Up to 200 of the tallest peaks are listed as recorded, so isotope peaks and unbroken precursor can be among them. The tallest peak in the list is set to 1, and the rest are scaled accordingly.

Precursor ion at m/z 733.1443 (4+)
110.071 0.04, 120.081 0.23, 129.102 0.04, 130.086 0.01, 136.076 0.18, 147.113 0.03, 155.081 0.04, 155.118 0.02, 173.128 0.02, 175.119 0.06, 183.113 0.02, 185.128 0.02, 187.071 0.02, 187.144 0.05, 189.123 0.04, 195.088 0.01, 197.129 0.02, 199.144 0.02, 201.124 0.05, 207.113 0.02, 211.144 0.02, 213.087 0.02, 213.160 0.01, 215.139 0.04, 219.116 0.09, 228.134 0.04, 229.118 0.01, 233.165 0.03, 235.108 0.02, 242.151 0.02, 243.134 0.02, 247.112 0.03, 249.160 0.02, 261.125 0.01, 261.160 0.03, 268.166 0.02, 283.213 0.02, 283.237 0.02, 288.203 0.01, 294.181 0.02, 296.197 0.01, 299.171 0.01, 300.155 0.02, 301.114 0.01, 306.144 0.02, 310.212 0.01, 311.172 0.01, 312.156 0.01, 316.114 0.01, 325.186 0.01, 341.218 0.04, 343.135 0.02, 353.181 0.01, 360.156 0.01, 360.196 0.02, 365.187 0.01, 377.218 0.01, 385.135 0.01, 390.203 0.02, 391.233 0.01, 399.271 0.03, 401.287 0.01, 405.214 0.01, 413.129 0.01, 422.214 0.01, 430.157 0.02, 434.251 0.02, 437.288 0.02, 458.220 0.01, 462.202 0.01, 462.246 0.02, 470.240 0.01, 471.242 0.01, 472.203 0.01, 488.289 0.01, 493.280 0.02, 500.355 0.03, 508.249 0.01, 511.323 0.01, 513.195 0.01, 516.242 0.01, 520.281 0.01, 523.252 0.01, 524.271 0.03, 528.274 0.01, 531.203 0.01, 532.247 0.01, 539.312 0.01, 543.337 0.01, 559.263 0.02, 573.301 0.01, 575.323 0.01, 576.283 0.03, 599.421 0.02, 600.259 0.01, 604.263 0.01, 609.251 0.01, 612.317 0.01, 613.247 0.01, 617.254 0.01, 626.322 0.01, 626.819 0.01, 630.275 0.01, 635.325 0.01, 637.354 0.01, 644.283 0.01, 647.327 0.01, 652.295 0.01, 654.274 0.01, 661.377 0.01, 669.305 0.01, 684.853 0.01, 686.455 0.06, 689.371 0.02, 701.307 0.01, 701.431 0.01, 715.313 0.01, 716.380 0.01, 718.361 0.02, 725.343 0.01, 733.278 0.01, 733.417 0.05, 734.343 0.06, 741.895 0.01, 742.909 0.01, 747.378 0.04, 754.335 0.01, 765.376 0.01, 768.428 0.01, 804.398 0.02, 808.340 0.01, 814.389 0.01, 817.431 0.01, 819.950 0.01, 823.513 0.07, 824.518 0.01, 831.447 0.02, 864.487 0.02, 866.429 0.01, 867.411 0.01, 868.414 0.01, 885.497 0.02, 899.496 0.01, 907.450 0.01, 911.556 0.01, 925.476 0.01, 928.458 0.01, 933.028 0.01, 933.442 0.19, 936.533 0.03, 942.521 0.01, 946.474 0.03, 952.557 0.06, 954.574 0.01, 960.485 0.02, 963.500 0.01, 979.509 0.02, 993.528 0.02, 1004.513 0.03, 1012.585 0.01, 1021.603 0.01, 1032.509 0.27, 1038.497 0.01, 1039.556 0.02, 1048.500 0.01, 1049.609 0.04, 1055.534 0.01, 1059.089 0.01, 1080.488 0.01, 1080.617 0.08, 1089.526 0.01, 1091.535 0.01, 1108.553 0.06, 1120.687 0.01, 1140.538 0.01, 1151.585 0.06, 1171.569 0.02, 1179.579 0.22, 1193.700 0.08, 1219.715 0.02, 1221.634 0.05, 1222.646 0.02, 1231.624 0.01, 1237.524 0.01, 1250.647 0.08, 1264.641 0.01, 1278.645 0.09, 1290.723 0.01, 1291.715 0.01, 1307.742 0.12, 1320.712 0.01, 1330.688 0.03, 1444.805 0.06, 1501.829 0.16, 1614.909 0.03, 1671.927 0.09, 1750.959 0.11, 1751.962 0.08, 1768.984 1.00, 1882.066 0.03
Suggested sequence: LTNGEEVAAYIPGIGHNLQEHSVVLIR - 0.99
Modifications: none; Elemental formula: C130H209N37O40; Mass error: +0.8 ppm; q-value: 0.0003; Stretches of unproven order: L1-T2, N3-E6, V7-A8, A9-Y10
Interpreted peaks: 110.071 is imm(H), 136.076 is imm(Y), 155.081 is PG internal, 175.119 is y1, 187.071 is GE internal, 187.144 is a2, 195.088 is GH internal, 197.129 is b2-H2O, 199.144 is VV internal, 201.124 is EV-CO internal, 207.113 is AY-CO internal, 211.144 is IP internal, 213.160 is VL internal, 215.139 is b2, 228.134 is NL internal, 229.118 is EV internal, 235.108 is AY internal, 242.151 is LQ internal, 268.166 is IPG internal, 288.203 is y2, 300.155 is EVA internal, 301.114 is NGE internal, 306.144 is AAY internal, 311.172 is b3-H2O, 312.156 is b3-NH3, 316.114 is GEE internal, 325.186 is PGIG internal, 401.287 is y3, 405.214 is VAAY internal, 422.214 is IGHN internal, 430.157 is NGEE internal, 462.246 is PGIGH internal, 500.355 is y4, 508.249 is LQEH internal, 599.421 is y5, 644.283 is b6, 686.455 is y6, 725.343 is b7-H2O, 742.909 is y13-NH3(2+), 814.389 is b8, 823.513 is y7, 824.518 is y7+i, 925.476 is b18(2+), 933.028 is y17-NH3(2+), 952.557 is y8, 1048.500 is b10, 1080.617 is y9, 1193.700 is y10, 1290.723 is y11-NH3, 1291.715 is y11-NH3+i, 1307.742 is y11, 1444.805 is y12, 1501.829 is y13, 1614.909 is y14, 1671.927 is y15, 1750.959 is y16-H2O, 1751.962 is y16-H2O+i, 1768.984 is y16, 1882.066 is y17

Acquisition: Digestion: trypsin. Data were collected on Orbitrap Exploris 480.